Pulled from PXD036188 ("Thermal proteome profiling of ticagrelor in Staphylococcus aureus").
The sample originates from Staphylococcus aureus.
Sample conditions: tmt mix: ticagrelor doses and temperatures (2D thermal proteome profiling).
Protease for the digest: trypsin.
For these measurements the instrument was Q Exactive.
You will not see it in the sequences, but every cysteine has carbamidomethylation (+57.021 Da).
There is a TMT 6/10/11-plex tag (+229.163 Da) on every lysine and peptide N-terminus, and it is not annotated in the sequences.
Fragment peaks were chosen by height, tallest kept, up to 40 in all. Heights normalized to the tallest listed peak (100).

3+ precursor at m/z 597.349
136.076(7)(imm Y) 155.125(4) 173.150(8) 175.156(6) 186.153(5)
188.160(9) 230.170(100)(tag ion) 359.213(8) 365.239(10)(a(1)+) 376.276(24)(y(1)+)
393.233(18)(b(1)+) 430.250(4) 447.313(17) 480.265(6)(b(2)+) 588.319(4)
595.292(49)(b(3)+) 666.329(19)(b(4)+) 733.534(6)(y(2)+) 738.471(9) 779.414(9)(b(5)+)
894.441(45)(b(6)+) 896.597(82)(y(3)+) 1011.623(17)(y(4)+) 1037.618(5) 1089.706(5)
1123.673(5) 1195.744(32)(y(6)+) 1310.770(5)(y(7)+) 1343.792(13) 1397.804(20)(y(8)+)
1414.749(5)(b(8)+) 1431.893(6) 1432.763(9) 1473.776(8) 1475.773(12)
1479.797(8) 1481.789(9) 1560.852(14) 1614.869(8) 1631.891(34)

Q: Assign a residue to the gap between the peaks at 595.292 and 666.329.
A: Peak-to-peak difference 71.037; matches alanine (A), residue mass 71.037.

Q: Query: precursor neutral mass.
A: Take the m/z, subtract 1.00728, multiply what remains by 3, and you get 1789.025 Da.

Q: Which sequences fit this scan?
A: {"YSDAIDYKK": 0.99}

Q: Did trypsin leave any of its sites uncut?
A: The number of missed sites is 1: after K8.